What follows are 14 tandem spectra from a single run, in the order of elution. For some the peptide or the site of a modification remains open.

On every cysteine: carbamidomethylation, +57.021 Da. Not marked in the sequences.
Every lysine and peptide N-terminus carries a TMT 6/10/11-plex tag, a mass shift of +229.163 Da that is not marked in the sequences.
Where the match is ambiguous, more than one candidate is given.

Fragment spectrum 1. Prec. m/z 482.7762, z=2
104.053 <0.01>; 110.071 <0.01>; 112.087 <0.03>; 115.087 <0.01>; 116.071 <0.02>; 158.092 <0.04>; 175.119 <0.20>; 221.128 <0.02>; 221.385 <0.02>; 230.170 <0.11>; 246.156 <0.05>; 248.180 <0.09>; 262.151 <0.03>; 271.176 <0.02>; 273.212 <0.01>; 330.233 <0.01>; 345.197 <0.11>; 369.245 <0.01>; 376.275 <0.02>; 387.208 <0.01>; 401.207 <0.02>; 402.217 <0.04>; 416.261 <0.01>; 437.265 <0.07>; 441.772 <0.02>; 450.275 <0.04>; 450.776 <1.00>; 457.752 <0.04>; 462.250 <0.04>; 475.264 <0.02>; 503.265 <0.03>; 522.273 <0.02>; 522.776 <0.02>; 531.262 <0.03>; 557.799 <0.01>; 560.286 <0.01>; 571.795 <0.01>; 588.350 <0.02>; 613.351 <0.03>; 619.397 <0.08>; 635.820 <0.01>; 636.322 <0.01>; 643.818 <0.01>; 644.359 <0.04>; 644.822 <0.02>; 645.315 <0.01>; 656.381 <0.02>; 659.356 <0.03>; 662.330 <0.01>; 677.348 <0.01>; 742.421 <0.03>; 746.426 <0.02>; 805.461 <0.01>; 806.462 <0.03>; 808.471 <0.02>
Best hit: M[Oxidation]AAASLR
Reliability: 90%
Monoisotopic mass: 963.5374 Da
Precursor error: +0.4 ppm
Matched intensity: 55%
Cleavages seen: 3 of 6
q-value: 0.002
Residues the ladder does not order: A2-S5
Marked peaks:
immonium M	104.053
immonium R-NH3	112.087
y1-NH3	158.092
y1	175.119
cleaved tag	230.170
y2-NH3	271.176
precursor-CH4SO 2+	450.776
y6	588.350
b5-CH4SO	613.351
b5	677.348

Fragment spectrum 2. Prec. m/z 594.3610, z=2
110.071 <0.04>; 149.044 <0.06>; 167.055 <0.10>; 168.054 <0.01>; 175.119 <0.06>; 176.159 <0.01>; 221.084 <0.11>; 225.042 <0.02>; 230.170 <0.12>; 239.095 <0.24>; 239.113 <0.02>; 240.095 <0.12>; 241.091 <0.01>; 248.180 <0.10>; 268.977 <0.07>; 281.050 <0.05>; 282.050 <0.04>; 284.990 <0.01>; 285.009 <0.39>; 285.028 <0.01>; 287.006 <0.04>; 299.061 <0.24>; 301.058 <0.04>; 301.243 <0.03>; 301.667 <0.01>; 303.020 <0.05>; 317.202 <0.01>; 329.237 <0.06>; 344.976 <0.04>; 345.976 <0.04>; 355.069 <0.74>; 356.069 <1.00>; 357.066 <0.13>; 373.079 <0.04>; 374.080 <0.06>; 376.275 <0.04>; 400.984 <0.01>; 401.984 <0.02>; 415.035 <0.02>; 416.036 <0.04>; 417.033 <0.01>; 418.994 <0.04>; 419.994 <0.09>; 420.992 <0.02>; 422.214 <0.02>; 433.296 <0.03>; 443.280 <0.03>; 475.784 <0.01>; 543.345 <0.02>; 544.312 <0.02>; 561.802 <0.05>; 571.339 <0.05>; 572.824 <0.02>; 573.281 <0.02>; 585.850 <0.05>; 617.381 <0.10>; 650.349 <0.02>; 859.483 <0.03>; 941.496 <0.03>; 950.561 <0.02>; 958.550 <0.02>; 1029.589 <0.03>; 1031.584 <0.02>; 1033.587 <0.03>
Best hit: VNQPSGK
Reliability: 90%
Monoisotopic mass: 1186.7076 Da
Precursor error: -0.1 ppm
Matched intensity: 11%
Cleavages seen: 5 of 6
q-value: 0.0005
Taxon: Oceanidesulfovibrio marinus
Residues the ladder does not order: P4-S5
Marked peaks:
cleaved tag	230.170
a1	301.243
b1	329.237
y1	376.275
y2	433.296
b2	443.280
a3	543.345
b3	571.339
precursor-NH3 2+	585.850
y4	617.381
y6	859.483

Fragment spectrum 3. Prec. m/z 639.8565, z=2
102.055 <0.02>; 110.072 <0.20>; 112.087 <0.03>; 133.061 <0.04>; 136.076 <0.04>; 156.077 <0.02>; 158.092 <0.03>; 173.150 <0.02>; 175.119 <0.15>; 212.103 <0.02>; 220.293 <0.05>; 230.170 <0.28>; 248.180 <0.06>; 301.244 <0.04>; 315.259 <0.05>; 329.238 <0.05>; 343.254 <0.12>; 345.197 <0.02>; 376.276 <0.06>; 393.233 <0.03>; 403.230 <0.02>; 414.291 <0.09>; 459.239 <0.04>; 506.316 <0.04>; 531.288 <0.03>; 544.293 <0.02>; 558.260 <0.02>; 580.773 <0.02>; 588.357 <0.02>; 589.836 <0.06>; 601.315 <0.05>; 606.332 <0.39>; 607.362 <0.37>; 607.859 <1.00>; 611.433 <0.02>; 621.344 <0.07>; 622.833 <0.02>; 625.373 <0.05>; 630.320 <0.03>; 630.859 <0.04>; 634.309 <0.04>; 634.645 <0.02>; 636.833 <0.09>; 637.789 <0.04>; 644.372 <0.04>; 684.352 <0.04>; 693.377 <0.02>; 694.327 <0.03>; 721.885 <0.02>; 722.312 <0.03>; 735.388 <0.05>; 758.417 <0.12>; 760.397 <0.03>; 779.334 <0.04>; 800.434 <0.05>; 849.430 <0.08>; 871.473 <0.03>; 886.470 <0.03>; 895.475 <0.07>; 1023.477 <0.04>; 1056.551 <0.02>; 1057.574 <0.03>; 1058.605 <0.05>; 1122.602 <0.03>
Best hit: VTIATNM[Oxidation]AGR
Reliability: 90%
Monoisotopic mass: 1277.6965 Da
Precursor error: +1.6 ppm
Matched intensity: 36%
Cleavages seen: 3 of 9
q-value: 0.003
Taxon: Oceanidesulfovibrio marinus
Residues the ladder does not order: I3-G9
Marked peaks:
immonium R-NH3	112.087
y1-NH3	158.092
y1	175.119
cleaved tag	230.170
a1	301.244
b1	329.238
precursor-CH4SO 2+	607.859
precursor-H2O 2+	630.859
y8	849.430
y9-CH4SO	886.470

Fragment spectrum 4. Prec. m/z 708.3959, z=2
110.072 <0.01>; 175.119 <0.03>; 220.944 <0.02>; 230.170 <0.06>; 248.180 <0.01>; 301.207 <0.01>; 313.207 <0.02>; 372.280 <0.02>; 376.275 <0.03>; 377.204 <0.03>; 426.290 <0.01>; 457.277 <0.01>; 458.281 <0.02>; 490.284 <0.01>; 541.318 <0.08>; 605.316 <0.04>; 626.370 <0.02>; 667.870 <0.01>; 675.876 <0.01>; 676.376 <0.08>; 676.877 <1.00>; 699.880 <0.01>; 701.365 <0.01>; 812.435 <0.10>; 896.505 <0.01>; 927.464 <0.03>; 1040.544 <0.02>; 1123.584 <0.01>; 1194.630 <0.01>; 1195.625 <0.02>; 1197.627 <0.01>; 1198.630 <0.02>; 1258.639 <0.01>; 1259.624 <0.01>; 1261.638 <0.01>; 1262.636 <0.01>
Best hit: ALAHVEEVYR
Reliability: 60%
Alternative assignments: something else (prob. 40%)
Marked peaks:
immonium H	110.072
y1	175.119
cleaved tag	230.170
b1	301.207
precursor-NH3 2+	699.880

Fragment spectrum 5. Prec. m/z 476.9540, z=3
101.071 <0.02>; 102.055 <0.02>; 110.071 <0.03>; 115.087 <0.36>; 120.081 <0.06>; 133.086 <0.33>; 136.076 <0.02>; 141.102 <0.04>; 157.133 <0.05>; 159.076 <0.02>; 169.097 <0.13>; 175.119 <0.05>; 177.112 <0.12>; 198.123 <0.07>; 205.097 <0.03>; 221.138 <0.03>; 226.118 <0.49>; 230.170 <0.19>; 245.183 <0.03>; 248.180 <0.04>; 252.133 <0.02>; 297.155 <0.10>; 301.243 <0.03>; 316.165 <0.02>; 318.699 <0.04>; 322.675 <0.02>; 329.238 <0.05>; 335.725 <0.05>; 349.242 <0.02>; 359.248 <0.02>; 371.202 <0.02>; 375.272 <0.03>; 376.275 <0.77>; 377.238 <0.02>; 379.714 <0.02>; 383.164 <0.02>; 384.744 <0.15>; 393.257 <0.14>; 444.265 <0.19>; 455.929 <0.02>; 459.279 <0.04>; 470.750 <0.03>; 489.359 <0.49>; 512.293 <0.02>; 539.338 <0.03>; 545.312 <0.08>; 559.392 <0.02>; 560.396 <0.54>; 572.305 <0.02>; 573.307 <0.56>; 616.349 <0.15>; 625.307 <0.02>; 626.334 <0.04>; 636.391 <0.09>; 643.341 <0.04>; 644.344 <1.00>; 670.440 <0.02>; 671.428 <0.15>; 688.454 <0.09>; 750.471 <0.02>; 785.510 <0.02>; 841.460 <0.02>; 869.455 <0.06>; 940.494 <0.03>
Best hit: VDEAPQAIK
Reliability: 99%
Monoisotopic mass: 1427.8390 Da
Precursor error: +0.8 ppm
Matched intensity: 76%
Cleavages seen: 8 of 8
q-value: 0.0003
Taxon: Oceanidesulfovibrio marinus
Residues the ladder does not order: none
Marked peaks:
immonium Q	101.071
immonium E	102.055
int. AP-CO	141.102
int. AP	169.097
int. PQ-CO	198.123
int. PQ	226.118
cleaved tag	230.170
y2 2+	245.183
int. APQ	297.155
a1	301.243
b1	329.238
y1-NH3	359.248
y1	376.275
y5-NH3 2+	384.744
y5 2+	393.257
b2	444.265
y2	489.359
a3	545.312
y3	560.396
b3	573.307
a4	616.349
b4-H2O	626.334
b4	644.344
y4-H2O	670.440
y4-NH3	671.428
y4	688.454
y5	785.510
a6	841.460
b6	869.455
b7	940.494

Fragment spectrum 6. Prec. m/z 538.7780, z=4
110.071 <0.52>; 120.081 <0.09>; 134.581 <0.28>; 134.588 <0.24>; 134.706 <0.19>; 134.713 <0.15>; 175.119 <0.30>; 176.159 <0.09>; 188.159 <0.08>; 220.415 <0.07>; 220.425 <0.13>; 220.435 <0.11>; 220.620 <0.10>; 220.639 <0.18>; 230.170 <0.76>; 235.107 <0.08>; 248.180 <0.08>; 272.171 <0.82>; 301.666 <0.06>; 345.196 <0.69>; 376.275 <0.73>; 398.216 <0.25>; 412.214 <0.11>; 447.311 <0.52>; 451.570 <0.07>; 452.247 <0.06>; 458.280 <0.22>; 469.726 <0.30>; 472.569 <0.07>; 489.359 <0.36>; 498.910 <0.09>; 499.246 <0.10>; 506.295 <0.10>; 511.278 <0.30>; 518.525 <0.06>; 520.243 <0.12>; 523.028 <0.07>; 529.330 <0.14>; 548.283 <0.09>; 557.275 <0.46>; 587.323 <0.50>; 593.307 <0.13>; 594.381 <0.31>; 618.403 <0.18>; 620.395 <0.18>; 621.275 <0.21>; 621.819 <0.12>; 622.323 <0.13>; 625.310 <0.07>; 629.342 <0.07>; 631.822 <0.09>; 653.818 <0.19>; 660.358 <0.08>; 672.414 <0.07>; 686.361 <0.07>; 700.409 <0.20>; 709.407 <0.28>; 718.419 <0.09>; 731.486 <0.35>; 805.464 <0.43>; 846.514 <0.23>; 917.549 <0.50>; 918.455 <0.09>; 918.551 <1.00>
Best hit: M[Oxidation]EDLRPFDGHDFAK
Reliability: 99%
Monoisotopic mass: 2151.0825 Da
Precursor error: +0.2 ppm
Matched intensity: 32%
Cleavages seen: 8 of 13
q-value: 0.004
Taxon: Oceanidesulfovibrio marinus
Residues the ladder does not order: M1-D3, L4-R5, P6-D8
Marked peaks:
immonium H	110.071
immonium F	120.081
cleaved tag	230.170
y1	376.275
y2	447.311
y6 2+	452.247
y11 3+	511.278
b11 3+	520.243
b3-CH4SO	557.275
y3	594.381
b3	621.275
b8 2+	625.310
y9 2+	631.822
b9 2+	653.818
y4	709.407

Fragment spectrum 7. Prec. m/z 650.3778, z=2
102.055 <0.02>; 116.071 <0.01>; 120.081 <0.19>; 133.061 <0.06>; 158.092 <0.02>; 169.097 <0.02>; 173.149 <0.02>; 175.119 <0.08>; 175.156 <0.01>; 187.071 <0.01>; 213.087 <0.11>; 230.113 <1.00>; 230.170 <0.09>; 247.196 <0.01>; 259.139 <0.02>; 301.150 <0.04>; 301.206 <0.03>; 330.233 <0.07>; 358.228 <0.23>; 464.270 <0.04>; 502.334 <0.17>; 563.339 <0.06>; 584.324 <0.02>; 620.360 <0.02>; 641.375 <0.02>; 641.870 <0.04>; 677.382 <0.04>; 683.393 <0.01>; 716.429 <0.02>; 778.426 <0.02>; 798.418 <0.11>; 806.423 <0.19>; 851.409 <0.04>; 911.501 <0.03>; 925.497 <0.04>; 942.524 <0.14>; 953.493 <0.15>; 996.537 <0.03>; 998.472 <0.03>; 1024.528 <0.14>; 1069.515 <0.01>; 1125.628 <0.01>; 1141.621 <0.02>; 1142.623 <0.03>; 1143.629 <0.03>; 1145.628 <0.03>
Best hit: QPEVDLLTR
Reliability: 99%
Monoisotopic mass: 1298.7397 Da
Precursor error: +1.0 ppm
Matched intensity: 31%
Cleavages seen: 6 of 8
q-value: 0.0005
Residues the ladder does not order: P2-E3, L7-T8
Marked peaks:
immonium E	102.055
y1-NH3	158.092
y1	175.119
cleaved tag	230.170
y2-NH3	259.139
a1	330.233
b1	358.228
y4	502.334
b3	584.324
precursor-H2O 2+	641.375
b4	683.393
y6	716.429
b5	798.418
b6	911.501
y8-NH3	925.497
y8	942.524
b8	1125.628

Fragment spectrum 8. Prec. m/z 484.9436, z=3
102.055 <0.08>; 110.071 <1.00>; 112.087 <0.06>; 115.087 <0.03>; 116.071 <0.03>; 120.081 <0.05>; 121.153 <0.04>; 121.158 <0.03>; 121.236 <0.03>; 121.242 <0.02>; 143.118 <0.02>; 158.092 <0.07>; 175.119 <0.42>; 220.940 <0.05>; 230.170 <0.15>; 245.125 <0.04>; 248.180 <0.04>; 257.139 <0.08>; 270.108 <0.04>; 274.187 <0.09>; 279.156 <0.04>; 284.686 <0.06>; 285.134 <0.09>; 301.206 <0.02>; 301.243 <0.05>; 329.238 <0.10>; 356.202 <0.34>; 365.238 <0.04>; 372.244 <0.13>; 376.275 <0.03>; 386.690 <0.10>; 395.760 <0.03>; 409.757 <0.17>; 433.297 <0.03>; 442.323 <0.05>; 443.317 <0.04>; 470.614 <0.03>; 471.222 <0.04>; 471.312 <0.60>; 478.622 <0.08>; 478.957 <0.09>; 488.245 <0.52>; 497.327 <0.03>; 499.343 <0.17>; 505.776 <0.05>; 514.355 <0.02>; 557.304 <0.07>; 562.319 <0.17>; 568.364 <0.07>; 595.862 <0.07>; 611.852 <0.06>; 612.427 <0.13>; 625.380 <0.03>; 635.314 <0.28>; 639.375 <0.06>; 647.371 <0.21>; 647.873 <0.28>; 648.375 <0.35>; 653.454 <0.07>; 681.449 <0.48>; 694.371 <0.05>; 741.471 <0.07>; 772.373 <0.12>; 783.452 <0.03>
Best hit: AAVPIHFPTDR
Reliability: 99%
Monoisotopic mass: 1451.8088 Da
Precursor error: +0.1 ppm
Matched intensity: 58%
Cleavages seen: 8 of 10
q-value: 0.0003
Residues the ladder does not order: P8-D10
Marked peaks:
immonium H	110.071
immonium R-NH3	112.087
immonium F	120.081
y1-NH3	158.092
y1	175.119
cleaved tag	230.170
int. HF-CO	257.139
int. HF	285.134
b1	301.206
b2	372.244
y6 2+	386.690
b6 2+	409.757
a3	443.317
y4-NH3	471.222
b3	471.312
y4	488.245
b4	568.364
y5	635.314
a5	653.454
b5	681.449
y6	772.373

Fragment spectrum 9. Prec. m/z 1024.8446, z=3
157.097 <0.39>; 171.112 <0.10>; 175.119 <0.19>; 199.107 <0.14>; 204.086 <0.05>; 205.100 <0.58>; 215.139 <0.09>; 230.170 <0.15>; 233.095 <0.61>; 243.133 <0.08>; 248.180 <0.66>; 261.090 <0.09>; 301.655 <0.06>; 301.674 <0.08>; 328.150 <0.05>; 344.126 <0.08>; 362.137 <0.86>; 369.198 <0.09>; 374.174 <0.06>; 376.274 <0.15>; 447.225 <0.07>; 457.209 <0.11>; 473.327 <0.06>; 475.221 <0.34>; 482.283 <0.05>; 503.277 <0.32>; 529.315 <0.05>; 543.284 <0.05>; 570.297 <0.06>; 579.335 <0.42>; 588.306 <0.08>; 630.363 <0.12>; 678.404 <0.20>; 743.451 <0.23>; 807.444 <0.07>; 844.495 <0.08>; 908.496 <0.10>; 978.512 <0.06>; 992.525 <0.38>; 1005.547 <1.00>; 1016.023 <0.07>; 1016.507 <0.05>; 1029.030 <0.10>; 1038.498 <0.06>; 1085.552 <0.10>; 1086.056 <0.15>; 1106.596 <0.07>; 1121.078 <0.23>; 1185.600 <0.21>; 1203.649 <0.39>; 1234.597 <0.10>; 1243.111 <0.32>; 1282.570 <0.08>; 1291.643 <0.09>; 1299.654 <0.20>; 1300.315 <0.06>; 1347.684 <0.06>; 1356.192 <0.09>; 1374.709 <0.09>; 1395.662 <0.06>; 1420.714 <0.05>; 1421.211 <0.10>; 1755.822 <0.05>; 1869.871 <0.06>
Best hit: TMELLDEANTSTYGNPTPTEVPLGHR
Reliability: 99%
Monoisotopic mass: 3071.5073 Da
Precursor error: +1.5 ppm
Matched intensity: 30%
Cleavages seen: 12 of 25
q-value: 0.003
Residues the ladder does not order: T1-Y13, G24-H25
Marked peaks:
y1	175.119
cleaved tag	230.170
int. PTE	328.150
y3	369.198
int. MEL	374.174
y4	482.283
y9 2+	503.277
y5	579.335
y6	678.404
y7	807.444
y8	908.496
y9	1005.547
y10	1106.596
y11	1203.649
y13	1374.709
b14	1755.822
b15	1869.871

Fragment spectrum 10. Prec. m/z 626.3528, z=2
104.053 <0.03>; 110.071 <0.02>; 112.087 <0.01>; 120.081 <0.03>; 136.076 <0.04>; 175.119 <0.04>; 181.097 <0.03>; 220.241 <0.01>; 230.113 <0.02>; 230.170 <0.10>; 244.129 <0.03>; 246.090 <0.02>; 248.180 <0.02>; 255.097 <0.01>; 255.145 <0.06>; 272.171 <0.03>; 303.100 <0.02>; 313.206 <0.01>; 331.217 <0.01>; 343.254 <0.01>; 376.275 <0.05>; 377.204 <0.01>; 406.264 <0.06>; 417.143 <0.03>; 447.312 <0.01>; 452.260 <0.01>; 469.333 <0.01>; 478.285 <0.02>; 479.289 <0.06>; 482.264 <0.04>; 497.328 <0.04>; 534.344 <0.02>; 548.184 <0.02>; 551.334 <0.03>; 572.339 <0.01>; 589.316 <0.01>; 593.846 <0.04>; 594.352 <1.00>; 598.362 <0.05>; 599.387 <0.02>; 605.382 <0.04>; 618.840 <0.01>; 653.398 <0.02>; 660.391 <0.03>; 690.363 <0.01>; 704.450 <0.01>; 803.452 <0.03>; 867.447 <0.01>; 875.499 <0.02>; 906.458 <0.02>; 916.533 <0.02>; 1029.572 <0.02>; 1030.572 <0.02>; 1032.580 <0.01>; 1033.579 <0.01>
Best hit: M[Oxidation]FETIIPR
Reliability: 90%
Monoisotopic mass: 1250.6896 Da
Precursor error: +1.2 ppm
Matched intensity: 60%
Cleavages seen: 5 of 7
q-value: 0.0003
Taxon: Oceanidesulfovibrio marinus
Residues the ladder does not order: F2-E3, T4-I5
Marked peaks:
immonium M	104.053
immonium R-NH3	112.087
immonium F	120.081
y1	175.119
cleaved tag	230.170
y2-NH3	255.145
y2	272.171
b1	377.204
b3-CH4SO	589.316
precursor-CH4SO 2+	594.352
y5	599.387
b4-CH4SO	690.363
b5-CH4SO	803.452
b5	867.447
y7	875.499
b6-CH4SO	916.533

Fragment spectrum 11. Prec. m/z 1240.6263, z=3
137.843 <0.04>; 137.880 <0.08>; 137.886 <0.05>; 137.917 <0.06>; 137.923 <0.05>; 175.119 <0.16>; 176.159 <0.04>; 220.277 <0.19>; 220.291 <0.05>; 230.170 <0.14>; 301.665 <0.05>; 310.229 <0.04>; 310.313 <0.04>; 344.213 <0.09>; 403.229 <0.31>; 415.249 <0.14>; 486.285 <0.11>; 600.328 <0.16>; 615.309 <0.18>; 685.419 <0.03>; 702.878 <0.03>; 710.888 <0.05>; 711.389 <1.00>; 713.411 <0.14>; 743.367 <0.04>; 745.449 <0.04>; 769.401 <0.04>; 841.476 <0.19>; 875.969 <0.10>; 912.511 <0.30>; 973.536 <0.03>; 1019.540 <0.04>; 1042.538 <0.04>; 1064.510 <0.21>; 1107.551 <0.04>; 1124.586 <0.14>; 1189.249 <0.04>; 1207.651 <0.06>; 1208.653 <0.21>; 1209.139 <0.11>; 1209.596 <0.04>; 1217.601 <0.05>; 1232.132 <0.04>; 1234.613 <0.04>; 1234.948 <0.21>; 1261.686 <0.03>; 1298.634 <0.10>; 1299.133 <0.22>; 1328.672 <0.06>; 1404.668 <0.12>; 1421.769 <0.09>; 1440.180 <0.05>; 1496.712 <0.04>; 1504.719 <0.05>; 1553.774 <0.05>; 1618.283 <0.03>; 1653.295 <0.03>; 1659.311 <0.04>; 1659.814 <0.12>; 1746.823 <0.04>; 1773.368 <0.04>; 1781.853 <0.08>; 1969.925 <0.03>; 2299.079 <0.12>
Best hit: NAANLQAPDYYGEFGETLDKPSHQPDVER
Reliability: 90%
Monoisotopic mass: 3718.8269 Da
Precursor error: +8.1 ppm
Matched intensity: 73%
Cleavages seen: 16 of 28
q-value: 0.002
Taxon: Oceanidesulfovibrio marinus
Residues the ladder does not order: P8-D9, Y10-E13, F14-E16, T17-D19, P21-H23, P25-D26, V27-E28
Marked peaks:
y1	175.119
cleaved tag	230.170
b1	344.213
y3	403.229
b2	415.249
b3	486.285
b4	600.328
y5	615.309
a5	685.419
y10-NH3 2+	702.878
y10 2+	711.389
b5	713.411
y6	743.367
b6	841.476
y13 2+	875.969
b7	912.511
y16 2+	1042.538
y9	1064.510
b9-NH3	1107.551
b9	1124.586
precursor-H2O 3+	1234.613
precursor-NH3 3+	1234.948
y20 2+	1298.634
y20 2+ M+1	1299.133
b20 2+	1328.672
y22 2+	1404.668
y10	1421.769
y23 2+	1440.180
y27 2+	1653.295
b26 2+	1659.311
b26 2+ M+1	1659.814
b28 2+	1773.368
b16	1969.925
b19	2299.079

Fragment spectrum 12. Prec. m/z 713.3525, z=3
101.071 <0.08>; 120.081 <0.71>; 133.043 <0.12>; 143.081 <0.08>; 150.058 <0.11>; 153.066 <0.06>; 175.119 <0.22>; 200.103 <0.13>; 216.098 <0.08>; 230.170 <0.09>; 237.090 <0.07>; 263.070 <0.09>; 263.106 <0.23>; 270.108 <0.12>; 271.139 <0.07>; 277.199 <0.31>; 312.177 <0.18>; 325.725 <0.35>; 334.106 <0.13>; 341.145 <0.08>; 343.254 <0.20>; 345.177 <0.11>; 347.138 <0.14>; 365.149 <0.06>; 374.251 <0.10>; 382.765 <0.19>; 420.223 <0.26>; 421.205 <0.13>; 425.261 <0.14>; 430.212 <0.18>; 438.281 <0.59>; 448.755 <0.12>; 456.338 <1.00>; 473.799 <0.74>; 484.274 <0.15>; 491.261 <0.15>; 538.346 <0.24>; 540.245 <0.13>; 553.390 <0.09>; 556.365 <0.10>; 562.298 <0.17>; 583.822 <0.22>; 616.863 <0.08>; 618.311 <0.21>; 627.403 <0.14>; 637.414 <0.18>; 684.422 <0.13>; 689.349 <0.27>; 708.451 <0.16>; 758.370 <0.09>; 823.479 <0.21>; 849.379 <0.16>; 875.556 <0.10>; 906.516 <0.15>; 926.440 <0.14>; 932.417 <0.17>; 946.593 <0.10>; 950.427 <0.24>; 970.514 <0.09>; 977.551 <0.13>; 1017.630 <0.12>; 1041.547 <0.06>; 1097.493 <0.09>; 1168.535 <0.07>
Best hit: LCDACTFAM[Oxidation]DAVLLHR
Reliability: 99%
Monoisotopic mass: 2137.0321 Da
Precursor error: +1.6 ppm
Matched intensity: 36%
Cleavages seen: 14 of 15
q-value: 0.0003
Taxon: Oceanidesulfovibrio marinus
Residues the ladder does not order: C2-D3
Marked peaks:
immonium F	120.081
immonium C(cam)	133.043
y1	175.119
cleaved tag	230.170
y2	312.177
int. AM[Oxidation]D	334.106
b1	343.254
y3	425.261
y4	538.346
b3	618.311
y5	637.414
b4	689.349
y6	708.451
y7	823.479
b5	849.379
y8-CH4SO	906.516
b6-H2O	932.417
b6	950.427
y8	970.514
y9-CH4SO	977.551
y9	1041.547
b7	1097.493
b8	1168.535

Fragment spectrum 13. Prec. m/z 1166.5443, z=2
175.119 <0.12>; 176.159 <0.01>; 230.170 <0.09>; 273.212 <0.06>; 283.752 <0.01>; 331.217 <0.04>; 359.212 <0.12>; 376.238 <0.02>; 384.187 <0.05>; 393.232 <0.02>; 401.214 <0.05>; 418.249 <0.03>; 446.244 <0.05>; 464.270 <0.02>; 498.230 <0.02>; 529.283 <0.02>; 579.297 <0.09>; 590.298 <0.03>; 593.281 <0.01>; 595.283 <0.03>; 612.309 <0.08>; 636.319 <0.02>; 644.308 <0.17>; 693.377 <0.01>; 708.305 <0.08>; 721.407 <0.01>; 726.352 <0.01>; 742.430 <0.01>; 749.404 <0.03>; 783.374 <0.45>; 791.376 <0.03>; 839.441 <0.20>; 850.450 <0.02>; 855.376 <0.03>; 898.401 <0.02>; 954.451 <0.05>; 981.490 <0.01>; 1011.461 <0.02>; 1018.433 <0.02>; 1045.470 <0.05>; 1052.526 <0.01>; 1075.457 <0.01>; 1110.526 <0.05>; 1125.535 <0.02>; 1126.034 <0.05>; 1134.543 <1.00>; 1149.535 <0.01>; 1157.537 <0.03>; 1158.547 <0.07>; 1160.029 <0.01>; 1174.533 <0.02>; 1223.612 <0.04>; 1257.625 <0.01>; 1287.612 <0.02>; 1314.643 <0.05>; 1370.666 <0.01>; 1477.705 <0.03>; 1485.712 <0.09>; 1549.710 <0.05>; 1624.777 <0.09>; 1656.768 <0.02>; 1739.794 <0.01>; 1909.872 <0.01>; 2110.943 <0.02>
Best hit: ESM[Oxidation]DFYGVIFDGNPNPER
Reliability: 99%
Monoisotopic mass: 2331.0681 Da
Precursor error: +2.6 ppm
Matched intensity: 81%
Cleavages seen: 15 of 17
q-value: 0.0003
Residues the ladder does not order: P14-N15, P16-E17
Marked peaks:
y1	175.119
cleaved tag	230.170
a1	331.217
b1	359.212
y3-NH3	384.187
y3	401.214
a2	418.249
b2	446.244
y4-NH3	498.230
b3-CH4SO	529.283
b3	593.281
y5-NH3	595.283
y5	612.309
b4-CH4SO	644.308
b4	708.305
y6	726.352
y7	783.374
b5-CH4SO	791.376
b5	855.376
y8	898.401
b7-CH4SO	1011.461
b6	1018.433
y9	1045.470
b7	1075.457
b8-CH4SO	1110.526
precursor-CH4SO 2+	1134.543
precursor-H2O 2+	1157.537
y10	1158.547
b8	1174.533
b9-CH4SO	1223.612
y11	1257.625
b9	1287.612
y12	1314.643
y13	1477.705
b11-CH4SO	1485.712
b11	1549.710
y14	1624.777
b13-CH4SO	1656.768
y15	1739.794
y17-CH4SO	1909.872

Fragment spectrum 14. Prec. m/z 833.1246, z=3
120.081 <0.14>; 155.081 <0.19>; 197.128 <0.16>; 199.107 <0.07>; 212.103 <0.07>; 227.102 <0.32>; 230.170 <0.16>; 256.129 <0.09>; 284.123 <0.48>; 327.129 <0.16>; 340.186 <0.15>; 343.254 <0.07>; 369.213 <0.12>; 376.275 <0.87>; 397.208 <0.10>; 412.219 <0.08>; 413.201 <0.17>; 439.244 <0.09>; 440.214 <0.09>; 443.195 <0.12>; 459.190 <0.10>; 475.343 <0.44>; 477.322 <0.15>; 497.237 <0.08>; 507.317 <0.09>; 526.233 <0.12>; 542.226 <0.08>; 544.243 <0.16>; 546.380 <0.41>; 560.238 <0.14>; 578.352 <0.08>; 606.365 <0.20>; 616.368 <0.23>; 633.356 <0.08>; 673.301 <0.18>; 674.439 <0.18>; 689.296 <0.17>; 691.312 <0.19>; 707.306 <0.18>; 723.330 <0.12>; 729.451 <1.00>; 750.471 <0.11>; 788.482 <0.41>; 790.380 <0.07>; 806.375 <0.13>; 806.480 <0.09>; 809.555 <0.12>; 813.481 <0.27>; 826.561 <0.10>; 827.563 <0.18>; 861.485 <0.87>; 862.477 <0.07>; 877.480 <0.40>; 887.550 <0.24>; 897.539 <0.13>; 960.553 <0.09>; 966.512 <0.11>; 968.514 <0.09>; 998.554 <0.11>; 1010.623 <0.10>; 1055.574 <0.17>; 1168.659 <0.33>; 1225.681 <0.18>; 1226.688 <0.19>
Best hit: NPPVIFIPNLDGEEDLEK
Reliability: 90%
Monoisotopic mass: 2496.3518 Da
Precursor error: +0.1 ppm
Matched intensity: 13%
Cleavages seen: 5 of 17
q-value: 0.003
Residues the ladder does not order: N1-I5, P8-E13, E14-E17
Marked peaks:
immonium F	120.081
cleaved tag	230.170
y1	376.275
b5	750.471
y5	862.477
b6	897.539
b7	1010.623

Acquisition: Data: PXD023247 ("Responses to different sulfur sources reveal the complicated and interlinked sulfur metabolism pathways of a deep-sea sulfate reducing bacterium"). The sample was sourced from Oceanidesulfovibrio marinus. Sample conditions: run type: fraction series; strain: CS1; material: cells. The proteins had been digested by trypsin. Which instrument and fragmentation? Q Exactive Plus and HCD.